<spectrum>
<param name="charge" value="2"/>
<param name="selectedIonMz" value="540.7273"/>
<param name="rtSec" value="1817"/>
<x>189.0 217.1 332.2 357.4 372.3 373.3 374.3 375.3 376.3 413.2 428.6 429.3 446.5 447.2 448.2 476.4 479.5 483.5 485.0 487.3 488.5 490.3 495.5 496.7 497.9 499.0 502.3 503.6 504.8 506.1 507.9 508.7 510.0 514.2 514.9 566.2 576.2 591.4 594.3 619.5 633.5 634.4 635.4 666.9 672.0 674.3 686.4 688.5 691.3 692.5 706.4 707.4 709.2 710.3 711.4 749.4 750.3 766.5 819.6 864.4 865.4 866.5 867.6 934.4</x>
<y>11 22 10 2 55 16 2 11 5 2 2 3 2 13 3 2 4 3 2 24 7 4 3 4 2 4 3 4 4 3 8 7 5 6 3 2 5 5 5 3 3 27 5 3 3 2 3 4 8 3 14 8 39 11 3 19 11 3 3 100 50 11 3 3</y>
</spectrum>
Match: SEDDFDPGAK (prob. 0.99)
PTMs: none; Chemical formula: C45H65N11O20; Mass error: -0.6 ppm; Matched intensity: 73%; Bonds covered: 6 of 9; Source protein: Angiotensin-converting enzyme (ACE, Q10751); Protein positions: 1093-1102; Species: Gallus gallus; Observed mass: 1079.440 Da; Order not shown by the fragments: S1-E2, P7-A9
Peak assignments: 189.0 a2; 217.1 b2; 332.2 b3; 372.3 y4; 373.3 y4 isotope; 375.3 y7++; 447.2 b4; 448.2 b4 isotope; 487.3 y5; 488.5 y5 isotope; 576.2 b5-H2O; 594.3 b5; 634.4 y6; 635.4 y6 isotope; 691.3 b6-H2O; 709.2 b6; 710.3 b6 isotope; 749.4 y7; 750.3 y7 isotope; 864.4 y8; 865.4 y8 isotope; 934.4 b9

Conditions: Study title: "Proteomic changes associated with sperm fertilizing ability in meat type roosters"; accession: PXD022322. The sample material stems from Gallus gallus. Recorded for this sample: material: spermatozoa. The digestion used trypsin. Instrument for these spectra: LTQ Orbitrap Velos. Fragment m/z values are accurate only to about 0.5.